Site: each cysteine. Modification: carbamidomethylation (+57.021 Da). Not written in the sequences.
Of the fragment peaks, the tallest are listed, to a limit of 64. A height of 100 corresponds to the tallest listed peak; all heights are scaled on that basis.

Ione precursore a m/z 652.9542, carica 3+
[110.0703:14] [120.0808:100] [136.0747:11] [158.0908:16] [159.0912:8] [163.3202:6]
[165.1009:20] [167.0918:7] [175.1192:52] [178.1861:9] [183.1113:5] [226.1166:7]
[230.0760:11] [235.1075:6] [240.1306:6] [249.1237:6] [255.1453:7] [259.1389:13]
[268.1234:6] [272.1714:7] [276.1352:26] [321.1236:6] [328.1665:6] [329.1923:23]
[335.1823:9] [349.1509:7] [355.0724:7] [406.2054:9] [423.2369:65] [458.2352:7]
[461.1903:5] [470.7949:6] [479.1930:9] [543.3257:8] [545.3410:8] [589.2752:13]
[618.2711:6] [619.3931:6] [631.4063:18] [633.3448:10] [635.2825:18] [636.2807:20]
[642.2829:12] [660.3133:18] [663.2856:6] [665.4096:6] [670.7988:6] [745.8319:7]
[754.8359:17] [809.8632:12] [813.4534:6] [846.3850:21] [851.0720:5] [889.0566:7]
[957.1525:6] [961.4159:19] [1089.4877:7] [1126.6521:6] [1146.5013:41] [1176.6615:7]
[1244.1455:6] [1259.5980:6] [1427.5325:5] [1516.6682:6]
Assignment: (ac)-MFQPAGHGQDWAMEGPR - confident
Formula: C85H121N25O25S2
Calculated mass: 1955.8407 Da
Mass error: +0.0 ppm
Intensity explained: 55%
Bond coverage: 14 of 16
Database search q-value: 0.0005
From protein: NF-kappa-B inhibitor alpha (Nfkbia, Q9Z1E3)
Species: Mus musculus
Measured neutral mass: 1955.841 Da
Order taken from the database: M1-F2, P4-A5
Fragment matches: {"H immonium": 110.0703, "F immonium": 120.0808, "y1-NH3": 158.0908, "W immonium": 159.0912, "y3(2+)": 165.1009, "y1": 175.1192, "internal QP": 226.1166, "y2-NH3": 255.1453, "y2": 272.1714, "internal FQ": 276.1352, "b2": 321.1236, "y3": 329.1923, "y4": 458.2352, "y5": 589.2752, "y11(2+)": 642.2829, "y6": 660.3133, "y12(2+)": 670.7988, "y14-H2O(2+)": 745.8319, "y14(2+)": 754.8359, "y15-H2O(2+)": 809.8632, "y7": 846.3850, "y8": 961.4159, "y9": 1089.4877, "y10": 1146.5013}

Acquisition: Sample species: Mus musculus. The protein sample was treated with trypsin for digestion. These are HCD spectra acquired on LTQ Orbitrap.